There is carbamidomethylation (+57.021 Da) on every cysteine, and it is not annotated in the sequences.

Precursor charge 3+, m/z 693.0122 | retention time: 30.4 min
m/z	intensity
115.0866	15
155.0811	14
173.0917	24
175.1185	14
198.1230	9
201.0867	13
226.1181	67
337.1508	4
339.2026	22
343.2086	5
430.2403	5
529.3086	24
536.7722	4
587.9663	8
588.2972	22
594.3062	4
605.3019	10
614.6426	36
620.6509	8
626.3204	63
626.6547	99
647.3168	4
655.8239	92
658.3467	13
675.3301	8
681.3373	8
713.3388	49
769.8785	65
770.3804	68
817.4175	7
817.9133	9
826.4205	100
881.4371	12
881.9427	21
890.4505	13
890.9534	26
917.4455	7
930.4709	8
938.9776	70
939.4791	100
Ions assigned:
- y1, 175.12
- y3, 343.21
- y4, 430.24
- y5, 529.31
- y6, 658.35
- y9 2+, 536.77
- y10 2+, 605.30
- y11 2+, 655.82
- y12 2+, 713.34
- y13 2+, 769.88
- y14 2+, 826.42
- y15 2+, 890.45
- y16 2+, 938.98
- y16 3+, 626.32
- b2, 201.09
- y11-NH3 2+, 647.32
- y14-H2O 2+, 817.42
- y14-NH3 2+, 817.91
- y15-NH3 2+, 881.94
- y16-NH3 2+, 930.47
- a2, 173.09
- internal-PQ-CO, 198.12
- internal-PQ, 226.12
- internal-PQL, 339.20
- y16 3+ isotope, 626.65
- y13 2+ isotope, 770.38
- y15 2+ isotope, 890.95
- y16 2+ isotope, 939.48
Proposed sequence: AEPQLLDTHREEEVSPAR 0.99
Modified residues: none
Monoisotopic mass: 2076.0236 Da
Precursor error: -4.2 ppm
Protein: Zinc finger protein 408 (ZNF408, Q9H9D4)
Protein positions: 654-671
Organism: Homo sapiens
Observed mass: 2076.015 Da
Residues whose order the peaks leave open: A1-E2, R10-E12, P16-A17

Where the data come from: The sample originates from Homo sapiens. Fragmentation was carried out by HCD.